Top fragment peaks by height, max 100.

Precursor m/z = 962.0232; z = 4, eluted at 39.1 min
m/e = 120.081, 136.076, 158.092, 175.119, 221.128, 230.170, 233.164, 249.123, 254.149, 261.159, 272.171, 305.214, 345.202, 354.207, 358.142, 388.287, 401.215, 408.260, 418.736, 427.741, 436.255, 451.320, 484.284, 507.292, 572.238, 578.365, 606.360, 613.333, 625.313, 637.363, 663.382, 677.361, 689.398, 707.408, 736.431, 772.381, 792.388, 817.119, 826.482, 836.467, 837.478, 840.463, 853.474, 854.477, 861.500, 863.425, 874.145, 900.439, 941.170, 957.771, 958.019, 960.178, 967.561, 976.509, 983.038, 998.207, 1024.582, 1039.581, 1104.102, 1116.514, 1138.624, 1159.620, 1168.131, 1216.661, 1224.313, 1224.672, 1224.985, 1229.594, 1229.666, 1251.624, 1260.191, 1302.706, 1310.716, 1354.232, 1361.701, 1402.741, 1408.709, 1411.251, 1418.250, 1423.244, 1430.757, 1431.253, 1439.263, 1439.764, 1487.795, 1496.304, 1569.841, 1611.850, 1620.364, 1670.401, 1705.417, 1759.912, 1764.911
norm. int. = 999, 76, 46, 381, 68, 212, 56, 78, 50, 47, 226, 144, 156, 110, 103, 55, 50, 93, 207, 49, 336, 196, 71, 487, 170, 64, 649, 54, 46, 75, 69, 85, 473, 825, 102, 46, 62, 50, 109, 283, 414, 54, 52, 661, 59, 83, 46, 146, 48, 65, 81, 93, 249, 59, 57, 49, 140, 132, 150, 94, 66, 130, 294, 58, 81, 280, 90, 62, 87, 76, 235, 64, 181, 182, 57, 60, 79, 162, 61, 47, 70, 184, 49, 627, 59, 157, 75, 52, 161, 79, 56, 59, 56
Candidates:
  (tmtpro)-MAVTFIGNSTAIQELFK(tmtpro)RISEQFTAMFR (0.99)
Molecular formula: C162[13C]14H280N40[15N]4O47S2
Calculated mass: 3844.0665 Da
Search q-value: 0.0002
Source protein: Tubulin beta-5 chain (Tubb5, P99024)
Protein's organism: Mus musculus
Observed mass: 3844.064 Da
Residues whose order the peaks leave open: F16-R18, S20-E21, T24-F27
Fragment assignments: F immonium 120.081 | y1-NH3 158.092 | y1 175.119 | TF-CO internal 221.128 | FI-CO internal 233.164 | TF internal 249.123 | FI internal 261.159 | whole tag 305.214 | a1 408.260 | b1 436.255 | b2 507.292 | a3 578.365 | b3 606.360 | y5 625.313 | b4-H2O 689.398 | b4 707.408 | y6 772.381 | a5 826.482 | b5-H2O 836.467 | y18 3+ 840.463 | b5 854.477 | y19 3+ 874.145 | y7 900.439 | y21 3+ 941.170 | p-NH3 4+ 957.771 | p-NH3 4+ M+1 958.019 | y22 3+ 960.178 | b6 967.561 | y13 2+ 983.038 | b7 1024.582 | y14 2+ 1039.581 | y15 2+ 1104.102 | y9 1116.514 | b8 1138.624 | y16-NH3 2+ 1159.620 | y16 2+ 1168.131 | y17 2+ 1224.672 | y10 1229.594 | y18 2+ 1260.191 | y19 2+ 1310.716 | y20 2+ 1354.232 | y21-NH3 2+ 1402.741 | y21 2+ 1411.251 | y22-H2O 2+ 1430.757 | y22-NH3 2+ 1431.253 | y22 2+ 1439.764 | y23-NH3 2+ 1487.795 | y23 2+ 1496.304 | y24 2+ 1569.841 | y25-NH3 2+ 1611.850 | y25 2+ 1620.364 | y27 2+ 1705.417

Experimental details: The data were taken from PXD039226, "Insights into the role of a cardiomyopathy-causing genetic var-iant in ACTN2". The sample derives from Mus musculus. Sample details: strain: C57BL/6J; material: embryonic heart ventricle; time: embryonic day 15.5; multiplexed genotypes: wild type and homozygous Actn2 p.Met228Thr (6 each). Protein digestion was performed with trypsin. For these measurements the instrument was Q Exactive HF.